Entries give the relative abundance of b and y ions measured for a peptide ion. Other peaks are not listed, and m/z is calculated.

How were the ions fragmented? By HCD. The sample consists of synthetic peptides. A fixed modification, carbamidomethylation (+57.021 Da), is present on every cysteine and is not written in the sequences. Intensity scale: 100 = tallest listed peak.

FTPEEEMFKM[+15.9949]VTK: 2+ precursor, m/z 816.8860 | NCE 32
m/z 147.113 I 6 [y1]
m/z 248.160 I 11 [y2]
m/z 249.123 I 10 [b2]
m/z 347.229 I 6 [y3]
m/z 494.264 I 7 [y4]
m/z 579.780 I 5 [y9++]
m/z 622.359 I 7 [y5]
m/z 644.302 I 6 [y10++]
m/z 692.828 I 100 [y11++]
m/z 743.352 I 12 [y12++]
m/z 769.428 I 6 [y6]
m/z 900.468 I 9 [y7]
m/z 1029.511 I 8 [y8]
m/z 1158.553 I 10 [y9]
m/z 1287.596 I 6 [y10]
m/z 1384.649 I 14 [y11]

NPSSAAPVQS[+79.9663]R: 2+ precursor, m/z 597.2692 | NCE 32
m/z 175.119 I 9 [y1]
m/z 212.103 I 58 [b2]
m/z 299.135 I 16 [b3]
m/z 333.652 I 11 [y5++]
m/z 342.117 I 3 [y2]
m/z 386.167 I 6 [b4]
m/z 457.204 I 8 [b5]
m/z 470.176 I 2 [y3]
m/z 528.241 I 16 [b6]
m/z 540.248 I 20 [y10++]
m/z 569.244 I 3 [y4]
m/z 666.297 I 100 [y5]
m/z 737.334 I 34 [y6]
m/z 808.371 I 25 [y7]
m/z 895.403 I 35 [y8]
m/z 982.435 I 25 [y9]

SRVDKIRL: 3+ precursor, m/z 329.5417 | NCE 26
m/z 132.102 I 2 [y1]
m/z 201.147 I 3 [y3++]
m/z 229.622 I 3 [b4++]
m/z 244.140 I 26 [b2]
m/z 265.195 I 12 [y4++]
m/z 288.203 I 58 [y2]
m/z 293.669 I 1 [b5++]
m/z 322.708 I 3 [y5++]
m/z 343.209 I 13 [b3]
m/z 350.211 I 3 [b6++]
m/z 372.242 I 3 [y6++]
m/z 401.287 I 100 [y3]
m/z 428.262 I 7 [b7++]
m/z 450.293 I 4 [y7++]
m/z 458.236 I 75 [b4]
m/z 529.382 I 15 [y4]
m/z 586.331 I 14 [b5]
m/z 644.409 I 5 [y5]

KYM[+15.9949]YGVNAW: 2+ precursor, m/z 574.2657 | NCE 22
m/z 205.097 I 78 [y1]
m/z 276.134 I 25 [y2]
m/z 379.681 I 2 [b6++]
m/z 390.177 I 9 [y3]
m/z 436.702 I 10 [b7++]
m/z 439.201 I 13 [b3]
m/z 472.221 I 26 [b8++]
m/z 546.267 I 3 [y5]
m/z 602.264 I 9 [b4]
m/z 659.286 I 5 [b5]
m/z 709.330 I 4 [y6]
m/z 758.354 I 36 [b6]
m/z 856.366 I 4 [y7]
m/z 872.397 I 36 [b7]
m/z 943.434 I 100 [b8]